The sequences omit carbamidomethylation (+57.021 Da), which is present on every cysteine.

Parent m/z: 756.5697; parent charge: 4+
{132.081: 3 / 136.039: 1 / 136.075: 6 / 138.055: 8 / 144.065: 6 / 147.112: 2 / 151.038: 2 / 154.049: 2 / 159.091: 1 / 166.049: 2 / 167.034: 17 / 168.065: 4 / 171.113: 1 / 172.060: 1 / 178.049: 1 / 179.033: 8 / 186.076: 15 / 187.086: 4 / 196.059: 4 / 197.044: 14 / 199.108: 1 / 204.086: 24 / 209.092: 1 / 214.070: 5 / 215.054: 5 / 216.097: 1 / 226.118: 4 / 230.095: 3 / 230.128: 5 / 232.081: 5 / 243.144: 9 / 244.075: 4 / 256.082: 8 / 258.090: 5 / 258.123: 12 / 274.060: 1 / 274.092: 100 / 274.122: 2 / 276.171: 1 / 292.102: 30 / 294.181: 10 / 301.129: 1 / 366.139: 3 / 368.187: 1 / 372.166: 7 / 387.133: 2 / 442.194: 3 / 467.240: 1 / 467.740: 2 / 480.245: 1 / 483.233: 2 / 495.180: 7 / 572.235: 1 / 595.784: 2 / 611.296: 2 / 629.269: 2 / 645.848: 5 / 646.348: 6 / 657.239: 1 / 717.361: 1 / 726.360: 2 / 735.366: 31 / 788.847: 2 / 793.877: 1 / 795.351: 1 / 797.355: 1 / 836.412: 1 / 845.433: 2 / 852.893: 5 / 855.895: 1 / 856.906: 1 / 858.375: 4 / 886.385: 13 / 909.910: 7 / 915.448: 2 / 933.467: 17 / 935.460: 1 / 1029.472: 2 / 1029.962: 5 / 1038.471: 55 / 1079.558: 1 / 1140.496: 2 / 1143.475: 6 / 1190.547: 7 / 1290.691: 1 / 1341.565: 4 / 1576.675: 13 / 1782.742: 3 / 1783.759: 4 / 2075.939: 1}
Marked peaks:
| m/z | ion |
|---|---|
| 138.055 | HexNAc fragment |
| 144.065 | HexNAc fragment |
| 147.112 | y1+ |
| 159.091 | imm(W) |
| 168.065 | HexNAc-2H2O |
| 171.113 | int. PT-CO |
| 186.076 | HexNAc-H2O |
| 199.108 | int. PT |
| 204.086 | HexNAc |
| 230.095 | int. PC-CO |
| 230.128 | a2+ |
| 243.144 | int. NK |
| 258.090 | int. PC |
| 258.123 | b2+ |
| 274.092 | NeuAc-H2O |
| 276.171 | y2-H2O+ |
| 292.102 | NeuAc |
| 294.181 | y2+ |
| 301.129 | int. WN |
| 366.139 | HexHexNAc |
| 368.187 | y7++ |
| 372.166 | b3+ |
| 387.133 | int. PCE |
| 442.194 | int. PGTAD |
| 467.240 | y9++ |
| 480.245 | y4+ |
| 483.233 | b4-NH3+ |
| 572.235 | b9++ |
| 595.784 | y11++ |
| 657.239 | HexHexNAcNeuAc |
| 717.361 | y7-H2O+ |
| 735.366 | y7+ |
| 788.847 | y14++ |
| 836.412 | y8+ |
| 852.893 | y15++ |
| 886.385 | b7+ |
| 909.910 | y16++ |
| 915.448 | y9-H2O+ |
| 933.467 | y9+ |
| 1038.471 | Y0++ |
| 1143.475 | b9+ |
| 1190.547 | y11+ |
| 1341.565 | b11+ |
| 1576.675 | y14+ |
| 1782.742 | b16+ |
| 1783.759 | b16+ isotope |
| 2075.939 | Y0+ |
Best candidate: AWNKPCEPCPTPGTADFK with O-linked sugar of composition HexNAc1Hex1NeuAc2 (+947.323 Da); the site is not settled (probable)

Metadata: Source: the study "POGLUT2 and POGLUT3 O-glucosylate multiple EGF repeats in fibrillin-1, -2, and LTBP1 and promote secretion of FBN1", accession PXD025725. The specimen is from Homo sapiens. Sample details: strain: HEK293T; material: recombinant protein purified from conditioned medium; genotype: wild type; protein: FBN2 C-terminal fragment. Digestion enzyme: trypsin. MS instrument: Q Exactive | fragmentation: HCD.